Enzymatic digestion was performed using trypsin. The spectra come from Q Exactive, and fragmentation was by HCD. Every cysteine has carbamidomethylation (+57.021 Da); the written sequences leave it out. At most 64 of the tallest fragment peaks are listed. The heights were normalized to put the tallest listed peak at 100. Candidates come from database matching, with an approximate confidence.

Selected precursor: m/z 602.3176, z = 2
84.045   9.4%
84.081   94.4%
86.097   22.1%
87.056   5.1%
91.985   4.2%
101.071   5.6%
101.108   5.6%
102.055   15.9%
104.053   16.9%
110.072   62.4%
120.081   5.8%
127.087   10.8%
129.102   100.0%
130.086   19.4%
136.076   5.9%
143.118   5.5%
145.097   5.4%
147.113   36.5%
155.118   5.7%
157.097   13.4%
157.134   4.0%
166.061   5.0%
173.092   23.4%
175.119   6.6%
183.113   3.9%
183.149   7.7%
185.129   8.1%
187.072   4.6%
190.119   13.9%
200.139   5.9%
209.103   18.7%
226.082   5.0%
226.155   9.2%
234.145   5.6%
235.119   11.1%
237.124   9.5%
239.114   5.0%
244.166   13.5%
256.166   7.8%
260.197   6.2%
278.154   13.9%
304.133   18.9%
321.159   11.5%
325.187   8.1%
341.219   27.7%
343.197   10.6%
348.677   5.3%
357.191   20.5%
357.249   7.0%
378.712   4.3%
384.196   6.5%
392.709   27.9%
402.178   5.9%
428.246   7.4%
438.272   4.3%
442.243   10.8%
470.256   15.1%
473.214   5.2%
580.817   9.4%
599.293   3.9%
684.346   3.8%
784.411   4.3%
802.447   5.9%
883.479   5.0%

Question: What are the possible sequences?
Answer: TYHAIYNPPK, strong

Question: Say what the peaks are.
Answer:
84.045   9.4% unknown
84.081   94.4% imm(K-NH3)
86.097   22.1% imm(L/I)
87.056   5.1% imm(N)
91.985   4.2% unknown
101.071   5.6% unknown
101.108   5.6% imm(K)
102.055   15.9% unknown
104.053   16.9% unknown
110.072   62.4% imm(H)
120.081   5.8% unknown
127.087   10.8% unknown
129.102   100.0% y1-H2O
130.086   19.4% y1-NH3
136.076   5.9% imm(Y)
143.118   5.5% unknown
145.097   5.4% unknown
147.113   36.5% y1
155.118   5.7% unknown
157.097   13.4% unknown
157.134   4.0% unknown
166.061   5.0% unknown
173.092   23.4% unknown
175.119   6.6% unknown
183.113   3.9% unknown
183.149   7.7% unknown
185.129   8.1% unknown
187.072   4.6% unknown
190.119   13.9% unknown
200.139   5.9% unknown
209.103   18.7% unknown
226.082   5.0% unknown
226.155   9.2% y2-H2O
234.145   5.6% unknown
235.119   11.1% unknown
237.124   9.5% a2
239.114   5.0% unknown
244.166   13.5% y2
256.166   7.8% unknown
260.197   6.2% unknown
278.154   13.9% unknown
304.133   18.9% unknown
321.159   11.5% unknown
325.187   8.1% unknown
341.219   27.7% y3
343.197   10.6% unknown
348.677   5.3% unknown
357.191   20.5% unknown
357.249   7.0% unknown
378.712   4.3% unknown
384.196   6.5% unknown
392.709   27.9% unknown
402.178   5.9% b3
428.246   7.4% unknown
438.272   4.3% unknown
442.243   10.8% unknown
470.256   15.1% y8^2
473.214   5.2% b4
580.817   9.4% unknown
599.293   3.9% unknown
684.346   3.8% unknown
784.411   4.3% unknown
802.447   5.9% y7
883.479   5.0% unknown

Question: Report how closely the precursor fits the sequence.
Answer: Calc. m/z 602.3115, error +10.2 ppm.

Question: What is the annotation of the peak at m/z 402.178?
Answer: It is b3 at m/z 402.178: the first 3 residues (TYH), charge 1+.

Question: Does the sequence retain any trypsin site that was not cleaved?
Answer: Zero missed sites.